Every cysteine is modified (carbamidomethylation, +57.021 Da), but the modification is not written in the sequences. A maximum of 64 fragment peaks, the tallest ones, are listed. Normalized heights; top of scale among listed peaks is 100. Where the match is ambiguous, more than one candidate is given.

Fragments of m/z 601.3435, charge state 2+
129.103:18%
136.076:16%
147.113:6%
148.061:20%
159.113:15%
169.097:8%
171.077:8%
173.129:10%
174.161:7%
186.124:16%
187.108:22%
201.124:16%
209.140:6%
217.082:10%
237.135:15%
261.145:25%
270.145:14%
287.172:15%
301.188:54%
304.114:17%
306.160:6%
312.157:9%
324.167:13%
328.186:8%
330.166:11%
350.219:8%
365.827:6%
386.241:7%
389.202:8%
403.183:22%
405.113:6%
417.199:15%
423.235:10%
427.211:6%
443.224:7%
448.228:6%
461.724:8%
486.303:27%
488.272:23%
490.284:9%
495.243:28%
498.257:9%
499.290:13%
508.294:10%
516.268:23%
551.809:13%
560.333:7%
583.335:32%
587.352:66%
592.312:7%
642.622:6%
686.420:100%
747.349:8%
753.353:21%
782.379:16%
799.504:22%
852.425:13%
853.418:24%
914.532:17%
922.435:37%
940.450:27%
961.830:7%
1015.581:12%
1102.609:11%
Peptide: VSTDIVTGKPGK
Confidence in the match: 99%
Modified residues: none; Formula: C52H92N14O18; Mass error: +0.9 ppm; Share of listed intensity explained: 60%; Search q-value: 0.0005
Annotation:
* 147.113 = y1
* 301.188 = y3
* 486.303 = y5
* 587.352 = y6
* 686.420 = y7
* 799.504 = y8
* 914.532 = y9
* 1015.581 = y10
* 508.294 = y10 2+
* 1102.609 = y11
* 551.809 = y11 2+
* 187.108 = b2
* 403.183 = b4
* 516.268 = b5
* 129.103 = y1-H2O
* 186.124 = y2-H2O
* 499.290 = y10-H2O 2+
* 169.097 = b2-H2O
* 270.145 = b3-H2O
* 498.257 = b5-H2O
* 159.113 = a2
* 488.272 = a5
* 173.129 = int. VT-CO
* 201.124 = int. VT
* 217.082 = int. TD
* 287.172 = int. TGK
* 304.114 = int. STD
* 312.157 = int. TDI-H2O
* 328.186 = int. DIV
* 330.166 = int. TDI
* 386.241 = int. VTGK
* 417.199 = int. STDI

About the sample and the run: Recorded for this sample: organism: Lactiplantibacillus plantarum; strain: PCM 2675; material: extracellular vesicles; medium: MRS agar. Digestion of the proteins employed trypsin. Spectrometer: Q Exactive HF.